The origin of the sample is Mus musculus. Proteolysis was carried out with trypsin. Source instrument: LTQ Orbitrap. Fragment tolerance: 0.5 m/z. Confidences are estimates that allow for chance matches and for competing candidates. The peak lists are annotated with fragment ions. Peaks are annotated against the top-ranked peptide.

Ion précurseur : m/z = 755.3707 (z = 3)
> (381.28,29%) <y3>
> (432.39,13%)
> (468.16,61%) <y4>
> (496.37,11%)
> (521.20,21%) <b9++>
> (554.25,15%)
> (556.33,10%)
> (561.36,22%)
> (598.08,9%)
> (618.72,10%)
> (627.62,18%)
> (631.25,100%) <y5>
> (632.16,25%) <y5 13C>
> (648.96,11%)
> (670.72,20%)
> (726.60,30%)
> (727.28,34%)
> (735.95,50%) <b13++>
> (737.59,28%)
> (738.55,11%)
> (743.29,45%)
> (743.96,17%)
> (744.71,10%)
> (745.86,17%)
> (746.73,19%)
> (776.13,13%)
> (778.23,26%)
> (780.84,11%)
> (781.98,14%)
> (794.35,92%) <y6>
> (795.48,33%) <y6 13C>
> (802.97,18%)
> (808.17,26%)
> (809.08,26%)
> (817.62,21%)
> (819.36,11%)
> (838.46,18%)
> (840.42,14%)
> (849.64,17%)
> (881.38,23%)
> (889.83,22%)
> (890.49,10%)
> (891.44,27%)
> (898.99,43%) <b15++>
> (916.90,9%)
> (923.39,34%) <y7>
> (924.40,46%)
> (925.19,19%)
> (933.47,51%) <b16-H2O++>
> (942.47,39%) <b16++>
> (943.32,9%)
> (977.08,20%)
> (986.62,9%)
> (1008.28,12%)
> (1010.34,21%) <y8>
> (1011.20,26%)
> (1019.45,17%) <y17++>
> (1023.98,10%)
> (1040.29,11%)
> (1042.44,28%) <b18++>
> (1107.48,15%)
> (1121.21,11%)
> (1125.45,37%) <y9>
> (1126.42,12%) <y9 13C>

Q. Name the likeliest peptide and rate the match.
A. LITLHDMESVDSEYYSSLR[+6.0201], probability 0.99

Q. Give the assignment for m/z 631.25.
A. The peak at m/z 631.25 is y5: the last 5 residues (YSSLR), charge 1+.